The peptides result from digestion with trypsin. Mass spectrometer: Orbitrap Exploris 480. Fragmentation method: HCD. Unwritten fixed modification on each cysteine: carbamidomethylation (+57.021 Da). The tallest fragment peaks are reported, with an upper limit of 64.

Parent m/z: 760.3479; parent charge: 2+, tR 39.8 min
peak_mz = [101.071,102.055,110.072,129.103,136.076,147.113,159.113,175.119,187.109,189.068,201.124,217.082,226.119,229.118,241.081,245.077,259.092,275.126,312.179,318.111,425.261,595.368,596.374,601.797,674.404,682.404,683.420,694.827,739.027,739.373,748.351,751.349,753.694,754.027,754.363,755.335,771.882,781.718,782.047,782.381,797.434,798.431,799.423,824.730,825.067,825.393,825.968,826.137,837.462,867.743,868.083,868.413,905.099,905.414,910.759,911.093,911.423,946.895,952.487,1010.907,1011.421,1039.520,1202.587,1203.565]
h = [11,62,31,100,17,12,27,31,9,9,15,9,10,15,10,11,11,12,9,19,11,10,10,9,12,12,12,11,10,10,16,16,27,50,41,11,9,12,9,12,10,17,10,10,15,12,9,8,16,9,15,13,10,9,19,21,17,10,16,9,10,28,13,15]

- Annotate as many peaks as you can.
  Imm-E 102.055, y1 175.119, y9 1039.520, b3 318.111, Imm-Y 136.076, y7 837.462, prec-H2O++ 751.349, y8 952.487, y10 1202.587, y6 674.404, y12++ 694.827, Imm-Q 101.071, b2 189.068, y10++ 601.797

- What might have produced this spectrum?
  MGEYSDYATQKAR, 99%

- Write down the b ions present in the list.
  b2 and b3.

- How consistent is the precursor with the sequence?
  The deviation from the calculated m/z of 760.3459 is +2.6 ppm.

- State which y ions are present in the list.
  y1, y6, y7, y8, y9, y10 and y12.

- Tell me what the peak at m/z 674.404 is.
  The identity of the m/z 674.404 peak is y6: the last 6 residues (ATQKAR), charge 1+.